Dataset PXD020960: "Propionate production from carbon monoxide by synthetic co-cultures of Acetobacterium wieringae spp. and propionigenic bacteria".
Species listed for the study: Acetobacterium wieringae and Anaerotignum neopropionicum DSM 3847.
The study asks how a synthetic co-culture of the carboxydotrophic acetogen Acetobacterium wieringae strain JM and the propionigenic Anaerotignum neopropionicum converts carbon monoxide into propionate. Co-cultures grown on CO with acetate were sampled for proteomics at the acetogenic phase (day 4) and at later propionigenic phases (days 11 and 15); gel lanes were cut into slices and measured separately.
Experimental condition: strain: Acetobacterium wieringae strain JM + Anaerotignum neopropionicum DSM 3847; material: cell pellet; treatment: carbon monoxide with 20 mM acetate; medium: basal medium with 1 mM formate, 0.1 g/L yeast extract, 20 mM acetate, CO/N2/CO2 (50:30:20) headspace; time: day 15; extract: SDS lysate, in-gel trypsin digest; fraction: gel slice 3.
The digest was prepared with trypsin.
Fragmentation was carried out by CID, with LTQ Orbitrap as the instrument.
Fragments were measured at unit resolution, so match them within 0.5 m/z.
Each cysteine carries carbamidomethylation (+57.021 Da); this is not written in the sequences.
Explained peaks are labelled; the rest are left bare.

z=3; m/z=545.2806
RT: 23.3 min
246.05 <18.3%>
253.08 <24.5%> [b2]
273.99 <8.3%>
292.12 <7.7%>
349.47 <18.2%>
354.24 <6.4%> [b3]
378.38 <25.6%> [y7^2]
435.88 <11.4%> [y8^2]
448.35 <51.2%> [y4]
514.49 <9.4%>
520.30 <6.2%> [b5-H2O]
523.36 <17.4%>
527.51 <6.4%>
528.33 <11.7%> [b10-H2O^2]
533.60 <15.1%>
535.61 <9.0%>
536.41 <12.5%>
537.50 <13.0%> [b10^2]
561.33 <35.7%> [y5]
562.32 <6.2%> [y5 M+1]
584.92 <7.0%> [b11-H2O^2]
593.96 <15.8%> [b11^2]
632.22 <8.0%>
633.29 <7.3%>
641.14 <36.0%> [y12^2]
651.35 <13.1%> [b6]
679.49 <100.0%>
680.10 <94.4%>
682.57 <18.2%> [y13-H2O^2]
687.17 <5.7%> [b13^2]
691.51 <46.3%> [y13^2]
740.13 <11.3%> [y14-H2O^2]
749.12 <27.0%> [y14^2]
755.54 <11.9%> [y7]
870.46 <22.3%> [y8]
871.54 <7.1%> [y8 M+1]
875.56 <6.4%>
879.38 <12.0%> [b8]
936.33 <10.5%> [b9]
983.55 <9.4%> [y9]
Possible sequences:
  HDTPSIIDGHIVSSR, very strong
Chemical formula: C69H112N22O24; Calculated mass: 1632.8220 Da; Precursor mass error: -1.2 ppm; Matched intensity: 57%; Observed mass: 1632.820 Da; Termini: one end was not made by the enzyme